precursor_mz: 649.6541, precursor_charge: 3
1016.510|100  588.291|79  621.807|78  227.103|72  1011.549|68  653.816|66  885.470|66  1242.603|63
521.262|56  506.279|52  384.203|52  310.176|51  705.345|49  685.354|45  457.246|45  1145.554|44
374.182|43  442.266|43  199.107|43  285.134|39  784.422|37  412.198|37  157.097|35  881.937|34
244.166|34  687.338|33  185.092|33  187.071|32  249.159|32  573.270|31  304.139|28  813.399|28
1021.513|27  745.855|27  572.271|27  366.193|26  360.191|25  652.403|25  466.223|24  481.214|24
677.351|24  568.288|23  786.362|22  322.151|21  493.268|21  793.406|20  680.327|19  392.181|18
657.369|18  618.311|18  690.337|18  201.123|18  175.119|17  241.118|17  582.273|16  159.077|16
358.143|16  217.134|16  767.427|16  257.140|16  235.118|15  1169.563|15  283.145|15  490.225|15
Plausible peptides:
1. SPHFVHPEMTVLDFYK, probability 99%
Backbone bonds with an ion: 12 of 15
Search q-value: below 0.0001
From protein: Valine--tRNA ligase (valS, O67411)
Residues: 639-654
Taxon: Aquifex aeolicus
Measured neutral mass: 1945.940 Da
Annotated peaks:
y(8): 1016.51
y(14) 3+: 588.29
y(10) 2+: 621.81
int. PE: 227.10
y(7): 885.47
y(10): 1242.60
int. HFVH: 521.26
y(6)-NH3 2+: 384.20
y(2): 310.18
b(6): 705.35
y(5): 685.35
y(3): 457.25
y(9): 1145.55
int. PE-CO: 199.11
int. HF: 285.13
y(6): 784.42
a(2): 157.10
y(14) 2+: 881.94
b(6)-H2O: 687.34
b(2): 185.09
b(3)-H2O: 304.14
y(13) 2+: 813.40
b(13) 2+: 745.86
y(4): 572.27
b(8) 2+: 466.22
a(6): 677.35
b(5): 568.29
b(3): 322.15
int. PHFVH: 618.31
y(11) 2+: 690.34
int. TV: 201.12
b(10) 2+: 582.27
int. PEM: 358.14
int. HF-CO: 257.14
int. PH: 235.12

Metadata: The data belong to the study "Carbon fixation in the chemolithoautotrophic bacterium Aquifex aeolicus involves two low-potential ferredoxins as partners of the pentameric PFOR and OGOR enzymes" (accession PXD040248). Material from Aquifex aeolicus was analysed. Protein digestion was performed with trypsin. Run on Q Exactive, fragmented with HCD.